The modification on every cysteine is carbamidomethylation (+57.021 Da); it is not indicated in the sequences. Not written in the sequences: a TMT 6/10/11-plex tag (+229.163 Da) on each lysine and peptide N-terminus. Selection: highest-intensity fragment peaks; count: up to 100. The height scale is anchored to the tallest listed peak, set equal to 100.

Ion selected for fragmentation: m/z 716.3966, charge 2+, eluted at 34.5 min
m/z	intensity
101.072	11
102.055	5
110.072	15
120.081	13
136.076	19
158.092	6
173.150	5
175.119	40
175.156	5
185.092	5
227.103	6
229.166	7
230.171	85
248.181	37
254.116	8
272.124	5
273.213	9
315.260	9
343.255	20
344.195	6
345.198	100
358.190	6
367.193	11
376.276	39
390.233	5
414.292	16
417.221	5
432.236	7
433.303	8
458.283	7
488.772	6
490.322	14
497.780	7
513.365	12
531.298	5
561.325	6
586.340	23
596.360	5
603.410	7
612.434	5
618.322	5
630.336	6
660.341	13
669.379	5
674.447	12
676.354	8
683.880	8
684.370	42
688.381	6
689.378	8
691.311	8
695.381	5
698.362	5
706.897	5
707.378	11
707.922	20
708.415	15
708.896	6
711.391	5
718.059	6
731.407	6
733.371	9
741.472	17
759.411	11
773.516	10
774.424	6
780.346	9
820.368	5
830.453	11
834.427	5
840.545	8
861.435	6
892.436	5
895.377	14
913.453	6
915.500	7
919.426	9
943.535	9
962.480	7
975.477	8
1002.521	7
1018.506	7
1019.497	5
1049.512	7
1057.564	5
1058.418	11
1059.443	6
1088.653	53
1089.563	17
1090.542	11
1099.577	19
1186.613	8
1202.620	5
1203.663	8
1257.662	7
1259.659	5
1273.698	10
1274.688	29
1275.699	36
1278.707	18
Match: LAVVEVQCER
Confidence in the match: high
Formula: C58[13C]4H107N16[15N]O19S | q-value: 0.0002 | Observed mass: 1430.779 Da
Labelled peaks:
- cleaved tag, 230.17
- y1, 175.12
- b1, 343.26
- b5, 741.47
- b2, 414.29
- b3, 513.37
- immonium Q, 101.07
- p-H2O++, 707.38
- y7, 919.43
- a1, 315.26
- y5, 691.31
- b6, 840.55
- y8, 1018.51
- b9, 1257.66
- y1-NH3, 158.09
- y6, 820.37
- immonium E, 102.06
- b4, 612.43

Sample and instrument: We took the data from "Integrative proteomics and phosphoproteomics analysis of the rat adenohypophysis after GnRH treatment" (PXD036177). Sample organism: Rattus norvegicus. Experimental condition: material: adenohypophysis; multiplexed conditions: negative control and GnRH (gonadorelin) treated. The protein sample was treated with trypsin for digestion. Instrument used: Q Exactive HF. Fragmentation used: HCD.